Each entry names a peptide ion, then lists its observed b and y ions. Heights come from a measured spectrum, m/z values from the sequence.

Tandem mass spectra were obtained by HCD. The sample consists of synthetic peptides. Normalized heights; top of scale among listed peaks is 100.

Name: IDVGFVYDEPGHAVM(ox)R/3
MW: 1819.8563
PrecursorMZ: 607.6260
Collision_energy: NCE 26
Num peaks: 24
175.119 2 y_1
229.118 38 b_2
322.154 2 y_2
328.187 7 b_3
385.208 4 b_4
392.200 11 y_7 2+
421.223 2 y_3
456.721 6 y_8 2+
514.235 9 y_9 2+
532.277 5 b_5
595.767 56 y_10 2+
629.319 1 y_5
631.345 2 b_6
645.301 55 y_11 2+
686.340 3 y_6
718.835 29 y_12 2+
747.346 100 y_13 2+
783.393 25 y_7
796.880 58 y_14 2+
854.393 39 y_15 2+
912.436 6 y_8
1027.463 8 y_9
1190.526 9 y_10
1289.594 2 y_11

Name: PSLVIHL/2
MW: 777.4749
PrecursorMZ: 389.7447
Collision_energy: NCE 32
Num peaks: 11
132.102 2 y_1
185.092 18 b_2
269.161 100 y_2
298.176 19 b_3
324.197 3 b_6 2+
382.245 22 y_3
397.245 26 b_4
481.313 8 y_4
510.329 5 b_5
594.397 7 y_5
681.429 19 y_6

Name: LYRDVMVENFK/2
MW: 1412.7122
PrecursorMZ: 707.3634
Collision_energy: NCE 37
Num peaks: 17
147.113 72 y_1
277.155 3 b_2
294.181 66 y_2
408.224 24 y_3
433.256 11 b_3
503.755 3 b_8 2+
537.267 9 y_4
548.283 28 b_4
636.335 4 y_5
647.351 28 b_5
767.376 3 y_6
778.392 92 b_6
877.460 57 b_7
981.471 3 y_8
1006.503 100 b_8
1120.546 100 b_9
1267.614 4 b_10

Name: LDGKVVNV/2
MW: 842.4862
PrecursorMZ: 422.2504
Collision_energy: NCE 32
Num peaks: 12
118.086 51 y_1
229.118 71 b_2
232.129 54 y_2
286.140 5 b_3
331.198 14 y_3
414.235 29 b_4
513.303 67 b_5
558.361 5 y_5
612.372 46 b_6
615.382 86 y_6
726.414 21 b_7
730.409 100 y_7

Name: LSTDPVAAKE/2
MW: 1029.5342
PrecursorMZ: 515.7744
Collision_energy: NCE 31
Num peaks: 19
148.060 7 y_1
201.123 50 b_2
276.155 22 y_2
307.679 35 y_6 2+
347.193 13 y_3
365.193 4 y_7 2+
415.716 2 y_8 2+
417.198 14 b_4
418.230 22 y_4
459.232 1 y_9 2+
514.251 2 b_5
517.298 6 y_5
613.319 2 b_6
614.351 100 y_6
684.356 3 b_7
729.378 23 y_7
755.393 4 b_8
830.425 55 y_8
917.457 51 y_9

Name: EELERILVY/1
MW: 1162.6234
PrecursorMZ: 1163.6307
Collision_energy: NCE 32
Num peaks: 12
259.092 28 b_2
281.150 4 y_2
372.177 25 b_3
501.219 14 b_4
657.320 86 b_5
663.419 74 y_5
770.404 17 b_6
792.461 10 y_6
883.488 46 b_7
905.545 77 y_7
982.557 100 b_8
1034.588 50 y_8

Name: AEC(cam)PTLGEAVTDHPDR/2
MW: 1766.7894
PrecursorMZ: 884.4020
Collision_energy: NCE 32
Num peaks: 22
175.119 14 y_1
201.087 10 b_2
361.118 31 b_3
387.199 24 y_3
524.258 63 y_4
559.218 2 b_5
605.297 3 y_11 2+
639.284 4 y_5
655.820 3 y_12 2+
672.302 7 b_6
704.347 47 y_13 2+
729.324 2 b_7
740.332 21 y_6
784.362 43 y_14 2+
839.401 17 y_7
910.438 25 y_8
1039.480 14 y_9
1096.502 100 y_10
1209.586 21 y_11
1310.634 13 y_12
1381.605 2 b_13
1407.686 46 y_13

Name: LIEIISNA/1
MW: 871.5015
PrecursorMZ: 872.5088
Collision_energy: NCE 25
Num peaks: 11
204.098 4 y_2
227.175 14 b_2
291.130 7 y_3
356.218 67 b_3
404.214 11 y_4
469.302 100 b_4
517.298 9 y_5
582.386 34 b_5
646.341 5 y_6
669.418 12 b_6
783.461 5 b_7